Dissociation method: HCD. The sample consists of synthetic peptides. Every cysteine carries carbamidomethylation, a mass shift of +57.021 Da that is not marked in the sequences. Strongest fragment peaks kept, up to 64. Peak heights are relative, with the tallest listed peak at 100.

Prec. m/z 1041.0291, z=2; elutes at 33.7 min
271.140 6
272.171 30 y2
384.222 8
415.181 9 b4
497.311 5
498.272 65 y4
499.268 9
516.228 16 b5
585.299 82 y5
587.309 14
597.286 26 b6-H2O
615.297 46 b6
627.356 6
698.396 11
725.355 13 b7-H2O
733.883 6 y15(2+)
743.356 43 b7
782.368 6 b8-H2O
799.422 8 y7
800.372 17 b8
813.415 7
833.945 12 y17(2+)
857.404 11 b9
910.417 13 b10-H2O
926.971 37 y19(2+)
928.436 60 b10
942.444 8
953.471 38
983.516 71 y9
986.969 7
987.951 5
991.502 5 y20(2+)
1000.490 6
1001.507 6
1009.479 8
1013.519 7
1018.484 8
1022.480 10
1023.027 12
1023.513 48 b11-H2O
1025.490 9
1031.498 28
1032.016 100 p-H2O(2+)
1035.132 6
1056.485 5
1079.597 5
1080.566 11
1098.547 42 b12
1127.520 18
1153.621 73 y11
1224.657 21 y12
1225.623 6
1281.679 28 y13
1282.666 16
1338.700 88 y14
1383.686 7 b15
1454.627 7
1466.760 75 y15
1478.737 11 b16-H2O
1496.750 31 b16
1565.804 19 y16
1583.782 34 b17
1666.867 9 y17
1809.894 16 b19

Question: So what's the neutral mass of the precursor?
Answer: The calculation (m/z − 1.00728) × 2 returns 2080.044 Da.

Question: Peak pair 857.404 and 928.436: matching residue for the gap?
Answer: Observed difference: 71.032. Matching residue: alanine (A). Residue mass: 71.037.

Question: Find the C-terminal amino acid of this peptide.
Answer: That is arginine (R).

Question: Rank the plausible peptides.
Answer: VEGETVQGGAIGPSTLSPEPR (99%)

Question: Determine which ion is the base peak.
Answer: The peak at m/z 1032.016 is the ion p-H2O(2+), which here means the whole peptide after loss of water.

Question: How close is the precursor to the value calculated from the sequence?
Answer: Error 0.0 ppm vs. calculated m/z 1041.0291.

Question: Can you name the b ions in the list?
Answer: b4, b5, b6, b7, b8, b9, b10, b12, b15, b16, b17 and b19.

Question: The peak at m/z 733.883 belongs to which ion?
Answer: The signal at m/z 733.883 corresponds to y15(2+), namely the last 15 residues (QGGAIGPSTLSPEPR), charge 2+.